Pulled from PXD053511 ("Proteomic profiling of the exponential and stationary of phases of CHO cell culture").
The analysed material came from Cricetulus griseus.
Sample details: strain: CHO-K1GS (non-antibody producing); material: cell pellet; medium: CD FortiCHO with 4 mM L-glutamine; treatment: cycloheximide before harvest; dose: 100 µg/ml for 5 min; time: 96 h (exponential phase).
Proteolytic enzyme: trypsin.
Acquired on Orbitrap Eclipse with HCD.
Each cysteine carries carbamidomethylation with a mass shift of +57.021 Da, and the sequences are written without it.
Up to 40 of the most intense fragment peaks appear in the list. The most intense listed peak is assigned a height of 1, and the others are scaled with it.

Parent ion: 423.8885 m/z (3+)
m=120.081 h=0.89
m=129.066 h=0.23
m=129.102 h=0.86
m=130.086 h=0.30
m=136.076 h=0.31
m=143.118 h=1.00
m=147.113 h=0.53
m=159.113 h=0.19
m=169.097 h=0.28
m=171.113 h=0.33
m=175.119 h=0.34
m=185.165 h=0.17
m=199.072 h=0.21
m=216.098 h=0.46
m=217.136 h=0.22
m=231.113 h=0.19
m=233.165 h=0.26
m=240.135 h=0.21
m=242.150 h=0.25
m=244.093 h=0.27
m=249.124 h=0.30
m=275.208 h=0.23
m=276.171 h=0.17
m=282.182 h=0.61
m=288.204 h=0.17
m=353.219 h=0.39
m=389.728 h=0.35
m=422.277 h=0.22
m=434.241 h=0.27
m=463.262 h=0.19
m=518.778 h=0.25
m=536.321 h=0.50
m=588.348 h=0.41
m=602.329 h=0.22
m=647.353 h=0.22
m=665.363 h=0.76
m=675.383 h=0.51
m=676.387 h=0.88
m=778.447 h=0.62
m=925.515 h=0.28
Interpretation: TNEFLENFKK
Conf.: 0.99
Modifications: none | Chemical formula: C58H88N14O18 | Bond coverage: 8 of 9 | Taxon: Cricetulus griseus | Neutral mass: 1268.644 Da | Order taken from the database: T1-N2
Identified fragments:
F immonium 120.081
y_1-H2O 129.102
y_1-NH3 130.086
y_1 147.113
b_2-NH3 199.072
b_2 216.098
y_2 275.208
y_6^2 389.728
y_3 422.277
y_7^2 463.262
y_8-H2O^2 518.778
y_4 536.321
y_5-H2O 647.353
y_5 665.363
y_6 778.447
y_7 925.515